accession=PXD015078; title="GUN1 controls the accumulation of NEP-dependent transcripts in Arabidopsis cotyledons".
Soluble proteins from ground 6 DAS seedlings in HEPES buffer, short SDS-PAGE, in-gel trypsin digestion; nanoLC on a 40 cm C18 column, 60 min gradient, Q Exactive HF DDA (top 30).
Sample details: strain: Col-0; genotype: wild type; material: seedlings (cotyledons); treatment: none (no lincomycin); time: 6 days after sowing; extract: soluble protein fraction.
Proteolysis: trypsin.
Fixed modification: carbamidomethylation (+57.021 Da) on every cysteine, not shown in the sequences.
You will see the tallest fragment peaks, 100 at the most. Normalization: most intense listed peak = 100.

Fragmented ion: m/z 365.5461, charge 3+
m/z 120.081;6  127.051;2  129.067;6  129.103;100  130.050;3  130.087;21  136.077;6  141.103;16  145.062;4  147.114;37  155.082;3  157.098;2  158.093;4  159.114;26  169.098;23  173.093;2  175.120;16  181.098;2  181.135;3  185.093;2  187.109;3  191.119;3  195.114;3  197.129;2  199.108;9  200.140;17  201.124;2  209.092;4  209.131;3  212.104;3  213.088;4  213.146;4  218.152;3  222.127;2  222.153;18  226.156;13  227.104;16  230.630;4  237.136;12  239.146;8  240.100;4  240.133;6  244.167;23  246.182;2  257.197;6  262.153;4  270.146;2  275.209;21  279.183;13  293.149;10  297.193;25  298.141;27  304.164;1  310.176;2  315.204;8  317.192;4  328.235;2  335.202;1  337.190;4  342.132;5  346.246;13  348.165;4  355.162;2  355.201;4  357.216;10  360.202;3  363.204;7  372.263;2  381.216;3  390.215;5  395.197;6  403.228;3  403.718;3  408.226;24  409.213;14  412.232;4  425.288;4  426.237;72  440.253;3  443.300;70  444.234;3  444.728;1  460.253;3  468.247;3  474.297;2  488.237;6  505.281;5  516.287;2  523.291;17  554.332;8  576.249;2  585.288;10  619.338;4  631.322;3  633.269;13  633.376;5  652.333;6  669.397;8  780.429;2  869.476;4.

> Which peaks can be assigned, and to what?
y1-H2O = 129.103 | y1-NH3 = 130.087 | internal PA-CO = 141.103 | y1 = 147.114 | internal PA = 169.098 | internal EP-CO = 199.108 | internal AK = 200.140 | internal EP-H2O = 209.092 | b2-NH3 = 209.131 | y4(2+) = 222.153 | b2 = 226.156 | internal EP = 227.104 | y2-H2O = 257.197 | y2 = 275.209 | b3-H2O = 279.183 | b3 = 297.193 | internal PAE = 298.141 | y3-H2O = 328.235 | y6(2+) = 335.202 | y3 = 346.246 | internal PAEP = 395.197 | b4-H2O = 408.226 | b4-NH3 = 409.213 | y4-H2O = 425.288 | b4 = 426.237 | y4 = 443.300 | b5-H2O = 505.281 | b5 = 523.291 | y5-H2O = 554.332 | b6 = 652.333 | y6 = 669.397 | y7-H2O = 780.429 | y8 = 869.476

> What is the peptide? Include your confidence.
KPAEPEPAKK (99%)